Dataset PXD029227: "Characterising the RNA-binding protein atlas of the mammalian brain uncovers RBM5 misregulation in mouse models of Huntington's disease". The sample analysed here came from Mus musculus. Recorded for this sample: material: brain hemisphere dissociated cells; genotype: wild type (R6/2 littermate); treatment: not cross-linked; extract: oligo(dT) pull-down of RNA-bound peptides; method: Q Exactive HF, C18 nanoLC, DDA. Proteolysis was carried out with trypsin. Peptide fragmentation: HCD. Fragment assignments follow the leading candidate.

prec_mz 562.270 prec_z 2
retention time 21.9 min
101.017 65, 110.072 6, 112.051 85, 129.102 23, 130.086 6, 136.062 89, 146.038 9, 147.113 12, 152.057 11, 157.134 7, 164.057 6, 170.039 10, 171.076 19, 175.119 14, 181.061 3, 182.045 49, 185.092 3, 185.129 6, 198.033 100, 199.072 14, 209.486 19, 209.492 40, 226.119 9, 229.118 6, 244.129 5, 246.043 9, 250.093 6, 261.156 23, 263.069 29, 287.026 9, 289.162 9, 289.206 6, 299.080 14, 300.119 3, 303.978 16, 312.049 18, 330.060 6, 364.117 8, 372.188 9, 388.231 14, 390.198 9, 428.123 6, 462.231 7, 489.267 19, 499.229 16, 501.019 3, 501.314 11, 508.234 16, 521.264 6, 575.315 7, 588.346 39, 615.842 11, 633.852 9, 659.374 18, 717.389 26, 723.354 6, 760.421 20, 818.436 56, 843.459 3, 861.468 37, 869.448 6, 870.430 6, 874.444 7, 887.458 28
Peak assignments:
- y1 +K, 147.113
- y2 +N, 261.156
- y3 +E, 390.198
- y4 +V, 489.267
- y6 +GI, 659.374
- y7 +T, 760.421
- y8 +T, 861.468
- b2 +DM[+15.9949], 263.069
- b3 +T, 364.117
- y1-H2O, 129.102
- y1-NH3, 130.086
- y2-NH3, 244.129
- y3-H2O, 372.188
- y8-H2O, 843.459
- b2-CH4SO, 199.072
- b3-CH4SO, 300.119
Proposed peptide: DM[+15.9949]TTGIVENK
Probability correct: 0.99
Monoisotopic mass: 1122.5227 Da
Explained intensity: 20%
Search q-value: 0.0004
Protein's organism: Mus musculus
Neutral mass: 1122.525 Da